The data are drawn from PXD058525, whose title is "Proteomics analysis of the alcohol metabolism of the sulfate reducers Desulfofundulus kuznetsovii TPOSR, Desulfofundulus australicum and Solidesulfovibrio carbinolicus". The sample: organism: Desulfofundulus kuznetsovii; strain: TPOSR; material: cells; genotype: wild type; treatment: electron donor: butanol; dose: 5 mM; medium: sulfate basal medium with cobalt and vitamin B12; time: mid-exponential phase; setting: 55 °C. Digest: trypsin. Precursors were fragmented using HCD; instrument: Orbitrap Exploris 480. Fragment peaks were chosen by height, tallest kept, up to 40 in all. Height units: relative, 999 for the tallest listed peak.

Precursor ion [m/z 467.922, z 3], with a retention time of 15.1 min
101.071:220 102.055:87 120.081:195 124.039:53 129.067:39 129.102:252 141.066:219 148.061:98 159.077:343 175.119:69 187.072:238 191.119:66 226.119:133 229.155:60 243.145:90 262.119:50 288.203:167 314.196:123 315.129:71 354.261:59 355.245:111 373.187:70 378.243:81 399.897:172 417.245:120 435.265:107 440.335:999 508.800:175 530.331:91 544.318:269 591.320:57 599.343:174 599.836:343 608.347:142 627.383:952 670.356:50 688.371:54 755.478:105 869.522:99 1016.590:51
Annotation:
mz,ion
101.071,imm(Q)
102.055,imm(E)
120.081,imm(F)
159.077,a2
175.119,y1
187.072,b2
243.145,internal NK
262.119,internal FN
288.203,y2
314.196,y5^2
315.129,b3
378.243,y6^2
417.245,y3
435.265,y7^2
508.800,y8^2
530.331,y4
544.318,y9^2
599.343,y10-18^2
599.836,y10-17^2
608.347,y10^2
627.383,y5
755.478,y6
869.522,y7
1016.590,y8
Call: GEQAFNKPIELR
Estimated confidence: 0.99
Close rivals: none in contention
Modifications: none | Elemental formula: C62H100N18O19 | Bonds covered: 10 of 11 | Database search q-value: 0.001 | Protein: TRAP transporter solute receptor, TAXI family (SAMN02745218_00589, A0A1M4UWW6) | Precursor neutral mass: 1400.744 Da | Order taken from the database: G1-E2